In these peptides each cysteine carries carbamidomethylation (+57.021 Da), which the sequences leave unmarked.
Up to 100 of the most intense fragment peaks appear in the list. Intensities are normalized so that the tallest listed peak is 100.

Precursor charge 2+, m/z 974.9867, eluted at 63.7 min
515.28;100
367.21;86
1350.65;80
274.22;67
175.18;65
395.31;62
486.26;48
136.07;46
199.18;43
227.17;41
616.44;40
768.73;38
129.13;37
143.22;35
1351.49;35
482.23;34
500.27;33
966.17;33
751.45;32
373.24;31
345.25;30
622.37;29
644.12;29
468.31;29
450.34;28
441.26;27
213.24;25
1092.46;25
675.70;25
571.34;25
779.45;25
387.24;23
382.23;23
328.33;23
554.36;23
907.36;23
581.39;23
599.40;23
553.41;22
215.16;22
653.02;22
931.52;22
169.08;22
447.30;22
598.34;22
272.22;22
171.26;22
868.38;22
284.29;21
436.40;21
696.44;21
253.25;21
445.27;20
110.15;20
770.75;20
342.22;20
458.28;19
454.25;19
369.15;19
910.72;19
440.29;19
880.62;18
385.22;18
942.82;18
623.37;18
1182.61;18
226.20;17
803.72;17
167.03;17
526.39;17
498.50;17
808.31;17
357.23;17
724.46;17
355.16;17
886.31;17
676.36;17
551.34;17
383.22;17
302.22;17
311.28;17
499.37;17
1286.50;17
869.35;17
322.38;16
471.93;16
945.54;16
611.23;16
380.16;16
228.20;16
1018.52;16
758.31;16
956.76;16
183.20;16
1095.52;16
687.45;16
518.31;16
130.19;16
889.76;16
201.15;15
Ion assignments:
mz,ion
175.18,y1 +R
450.34,y3 +QF
551.34,y4 +T
622.37,y5 +A
751.45,y6 +E
1095.52,y9 +SQE
1182.61,y10 +S
1350.65,y12 +PA
227.17,b2 +LL
328.33,b3 +T
385.22,b4 +G
500.27,b5 +D
599.40,b6 +V
696.44,b7 +P
367.21,b4-H2O
482.23,b5-H2O
581.39,b6-H2O
199.18,a2
357.23,a4
571.34,a6
966.17,p-H2O++
1351.49,y12 isotope
Top candidate: LLTGDVPASSQEEATQFR, probability 99%
Modifications: none; Molecular formula: C83H133N23O31; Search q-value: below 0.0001; Measured neutral mass: 1947.959 Da; Residues whose order the peaks leave open: S10-E12, Q16-F17

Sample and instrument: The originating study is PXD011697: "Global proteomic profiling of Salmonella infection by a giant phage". Source organism: Salmonella phage SPN3US. Experimental condition: material: cells; medium: M9CA medium with glucose. The protease here was trypsin. Measurements were performed with Orbitrap Fusion Lumos as the instrument. Fragment m/z values are accurate only to about 0.5.